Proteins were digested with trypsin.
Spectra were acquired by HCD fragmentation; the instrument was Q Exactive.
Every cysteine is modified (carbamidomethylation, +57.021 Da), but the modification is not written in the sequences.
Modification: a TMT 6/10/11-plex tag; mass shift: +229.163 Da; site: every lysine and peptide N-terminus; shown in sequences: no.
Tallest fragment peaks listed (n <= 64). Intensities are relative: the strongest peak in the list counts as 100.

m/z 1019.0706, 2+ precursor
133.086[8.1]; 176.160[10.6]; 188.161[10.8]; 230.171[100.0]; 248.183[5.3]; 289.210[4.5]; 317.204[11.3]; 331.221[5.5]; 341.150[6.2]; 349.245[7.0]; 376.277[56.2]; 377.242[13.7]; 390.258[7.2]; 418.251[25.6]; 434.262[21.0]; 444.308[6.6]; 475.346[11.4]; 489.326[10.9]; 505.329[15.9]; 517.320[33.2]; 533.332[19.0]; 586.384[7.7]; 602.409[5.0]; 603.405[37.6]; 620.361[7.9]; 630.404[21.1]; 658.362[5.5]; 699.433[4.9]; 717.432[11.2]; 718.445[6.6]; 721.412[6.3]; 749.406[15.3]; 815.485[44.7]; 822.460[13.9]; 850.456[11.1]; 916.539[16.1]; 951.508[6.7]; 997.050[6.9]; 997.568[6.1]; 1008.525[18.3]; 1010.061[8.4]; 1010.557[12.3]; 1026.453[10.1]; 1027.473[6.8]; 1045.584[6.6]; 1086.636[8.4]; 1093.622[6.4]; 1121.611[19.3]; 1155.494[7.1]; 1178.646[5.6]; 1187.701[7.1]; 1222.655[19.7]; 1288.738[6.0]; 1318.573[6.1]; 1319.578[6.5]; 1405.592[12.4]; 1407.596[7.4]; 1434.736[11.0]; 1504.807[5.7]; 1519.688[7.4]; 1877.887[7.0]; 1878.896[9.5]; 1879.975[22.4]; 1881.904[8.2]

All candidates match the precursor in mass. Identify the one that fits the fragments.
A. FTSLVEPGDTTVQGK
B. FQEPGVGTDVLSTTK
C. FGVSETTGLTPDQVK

C: FGVSETTGLTPDQVK. The b and y ions that match come to 2 for A, 3 for B and 20 for C.

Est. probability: 99%
Peak annotations: 230.171 -> tag ion, 349.245 -> a1, 376.277 -> y1, 377.242 -> b1, 434.262 -> b2, 475.346 -> y2, 505.329 -> a3, 533.332 -> b3, 586.384 -> y3-NH3, 603.405 -> y3, 620.361 -> b4, 721.412 -> a5, 749.406 -> b5, 815.485 -> y5, 822.460 -> a6, 850.456 -> b6, 916.539 -> y6, 951.508 -> b7, 1008.525 -> b8, 1010.061 -> p-H2O++, 1010.557 -> p-NH3++, 1086.636 -> y8, 1121.611 -> b9, 1187.701 -> y9, 1222.655 -> b10, 1288.738 -> y10, 1434.736 -> b12, 1504.807 -> y12